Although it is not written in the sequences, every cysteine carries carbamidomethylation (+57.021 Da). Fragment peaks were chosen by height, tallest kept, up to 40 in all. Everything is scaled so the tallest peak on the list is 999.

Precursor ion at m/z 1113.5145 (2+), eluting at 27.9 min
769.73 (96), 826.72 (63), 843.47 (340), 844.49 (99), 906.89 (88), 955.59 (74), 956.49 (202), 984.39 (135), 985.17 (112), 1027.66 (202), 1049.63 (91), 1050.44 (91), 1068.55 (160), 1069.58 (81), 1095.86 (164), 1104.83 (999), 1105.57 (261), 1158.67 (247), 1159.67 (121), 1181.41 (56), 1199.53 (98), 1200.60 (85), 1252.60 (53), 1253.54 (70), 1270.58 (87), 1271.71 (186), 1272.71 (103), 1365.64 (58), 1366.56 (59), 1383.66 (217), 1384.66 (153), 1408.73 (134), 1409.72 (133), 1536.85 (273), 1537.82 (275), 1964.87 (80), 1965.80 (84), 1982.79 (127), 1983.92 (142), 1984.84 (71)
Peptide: EEGVCDGAHIMAIGAEENVPK
Match confidence: confident
Competing matches: -
Calculated mass: 2225.0093 Da
Explained intensity: 84%
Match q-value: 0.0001
Stretches of unproven order: G3-C5, G7-A8, G14-V19, P20-K21
Peak labels:
- y16^2, 826.72
- y8, 843.47
- y8 isotope, 844.49
- b9, 955.59
- y9, 956.49
- y19^2, 984.39
- y10, 1027.66
- b10, 1068.55
- b10 isotope, 1069.58
- prec-18^2, 1104.83
- y11, 1158.67
- y11 isotope, 1159.67
- b11-18, 1181.41
- b11, 1199.53
- b11 isotope, 1200.60
- b12-18, 1252.60
- b12-17, 1253.54
- b12, 1270.58
- y12, 1271.71
- y12 isotope, 1272.71
- b13-18, 1365.64
- b13-17, 1366.56
- b13, 1383.66
- b13 isotope, 1384.66
- y13, 1408.73
- y13 isotope, 1409.72
- y15, 1536.85
- y15 isotope, 1537.82
- b19-18, 1964.87
- b19-18 isotope, 1965.80
- b19, 1982.79
- b19 isotope, 1983.92

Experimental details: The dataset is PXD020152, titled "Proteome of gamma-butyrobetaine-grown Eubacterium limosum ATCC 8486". The sample under study is from Eubacterium limosum. Sample conditions: strain: ATCC 8486; genome: CP019962.1; material: cells; treatment: gamma-butyrobetaine as growth substrate; dose: 50 mM; medium: defined anaerobic low salt medium. For digestion, trypsin was used. The measurements were made on Orbitrap Fusion. The fragment scans are low resolution (about ±0.5 m/z).